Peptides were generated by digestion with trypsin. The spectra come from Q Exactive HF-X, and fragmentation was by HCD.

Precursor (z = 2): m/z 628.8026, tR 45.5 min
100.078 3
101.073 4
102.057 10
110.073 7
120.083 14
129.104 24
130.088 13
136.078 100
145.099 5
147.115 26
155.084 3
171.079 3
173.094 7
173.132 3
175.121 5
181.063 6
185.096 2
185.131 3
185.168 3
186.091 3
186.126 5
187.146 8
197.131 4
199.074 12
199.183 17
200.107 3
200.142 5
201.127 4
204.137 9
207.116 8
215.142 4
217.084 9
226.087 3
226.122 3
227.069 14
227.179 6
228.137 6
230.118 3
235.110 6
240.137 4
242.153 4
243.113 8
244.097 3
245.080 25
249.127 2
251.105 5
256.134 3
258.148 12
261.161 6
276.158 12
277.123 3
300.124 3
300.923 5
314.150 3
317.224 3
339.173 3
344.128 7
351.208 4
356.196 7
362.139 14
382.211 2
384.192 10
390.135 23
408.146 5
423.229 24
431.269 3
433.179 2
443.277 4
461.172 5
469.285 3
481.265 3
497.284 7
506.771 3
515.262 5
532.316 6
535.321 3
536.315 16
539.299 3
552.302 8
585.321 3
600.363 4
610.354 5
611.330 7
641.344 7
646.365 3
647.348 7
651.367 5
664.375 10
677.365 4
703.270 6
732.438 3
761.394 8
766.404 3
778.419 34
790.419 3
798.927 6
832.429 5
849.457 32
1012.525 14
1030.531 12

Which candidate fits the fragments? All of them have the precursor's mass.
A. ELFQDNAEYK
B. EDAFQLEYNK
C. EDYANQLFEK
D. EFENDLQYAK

Final answer: C, EDYANQLFEK. Totals of matched b and y ions: 1 for A, 3 for B, 10 for C and 2 for D.

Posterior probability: 0.99
Assignments:
* 101.07 = Imm-Q
* 102.06 = a1
* 120.08 = Imm-F
* 129.10 = y1-H2O
* 130.09 = y1-NH3
* 136.08 = Imm-Y
* 147.12 = y1
* 186.09 = internal AN
* 207.12 = internal YA-CO
* 217.08 = a2
* 227.07 = b2-H2O
* 235.11 = internal YA
* 242.15 = internal QL
* 243.11 = internal NQ
* 245.08 = b2
* 249.13 = internal FE-CO
* 258.15 = y2-H2O
* 261.16 = internal LF
* 276.16 = y2
* 277.12 = internal FE
* 314.15 = internal ANQ
* 356.20 = internal NQL
* 390.14 = b3-H2O
* 408.15 = b3
* 423.23 = y3
* 461.17 = b4-H2O
* 506.77 = y8^2
* 536.32 = y4
* 646.37 = y5-H2O
* 647.35 = y5-NH3
* 664.38 = y5
* 761.39 = y6-NH3
* 778.42 = y6
* 832.43 = y7-NH3
* 849.46 = y7
* 1012.53 = y8